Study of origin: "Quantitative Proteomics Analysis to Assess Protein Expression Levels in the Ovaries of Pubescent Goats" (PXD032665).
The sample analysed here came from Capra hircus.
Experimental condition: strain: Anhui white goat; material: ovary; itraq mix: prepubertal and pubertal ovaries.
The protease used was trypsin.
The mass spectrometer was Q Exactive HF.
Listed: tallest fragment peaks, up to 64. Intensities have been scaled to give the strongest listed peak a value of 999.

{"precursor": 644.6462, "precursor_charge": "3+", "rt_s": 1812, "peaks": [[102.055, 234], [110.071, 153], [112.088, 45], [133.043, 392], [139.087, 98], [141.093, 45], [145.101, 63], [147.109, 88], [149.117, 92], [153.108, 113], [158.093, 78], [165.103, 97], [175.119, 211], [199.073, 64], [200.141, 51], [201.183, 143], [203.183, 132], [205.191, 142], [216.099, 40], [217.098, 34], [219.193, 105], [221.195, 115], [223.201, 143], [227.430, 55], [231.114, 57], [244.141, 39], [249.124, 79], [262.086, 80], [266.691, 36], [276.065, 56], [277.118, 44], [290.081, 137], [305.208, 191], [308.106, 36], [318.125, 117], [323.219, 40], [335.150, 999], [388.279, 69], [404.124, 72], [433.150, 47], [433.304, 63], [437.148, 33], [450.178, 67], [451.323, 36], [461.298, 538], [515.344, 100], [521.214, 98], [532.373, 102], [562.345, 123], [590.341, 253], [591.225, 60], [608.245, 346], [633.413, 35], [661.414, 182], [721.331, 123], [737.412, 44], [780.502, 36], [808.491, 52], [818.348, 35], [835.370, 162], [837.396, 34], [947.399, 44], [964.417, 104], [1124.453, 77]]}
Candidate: VK(+304.21)EFC(+57.02)ENLSADC(+57.02)R
Assignment confidence: 0.99
Modifications: an iTRAQ 8-plex tag on K2, carbamidomethylation on C5 and carbamidomethylation on C12
Chemical formula: C73[13C]7H130N23[15N]O27S2
Share of listed intensity explained: 57%
From protein: Protein phosphatase 2 scaffold subunit Aalpha (PPP2R1A, A0A8C2R6Y7)
Residues: 306-318
Taxon: Capra hircus
Observed mass: 1930.917 Da
Order not shown by the fragments: V1-K2
Labelled peaks: {"imm(E)": 102.055, "imm(R-NH3)": 112.088, "imm(C(cam))": 133.043, "y1-NH3+": 158.093, "y1+": 175.119, "internal EF-CO": 249.124, "internal C(+57.02)E-CO": 262.086, "b2++": 266.691, "internal DC(+57.02)": 276.065, "internal EF": 277.118, "internal C(+57.02)E": 290.081, "internal FC(+57.02)": 308.106, "y2-NH3+": 318.125, "y2+": 335.150, "internal C(+57.02)EN": 404.124, "y3-NH3+": 433.150, "internal EFC(+57.02)": 437.148, "y3+": 450.178, "b2-NH3+": 515.344, "y4+": 521.214, "b2+": 532.373, "y5-NH3+": 591.225, "y5+": 608.245, "a3+": 633.413, "b3+": 661.414, "y6+": 721.331, "b4+": 808.491, "y7-NH3+": 818.348, "y7+": 835.370, "y8-NH3+": 947.399, "y8+": 964.417, "y9+": 1124.453}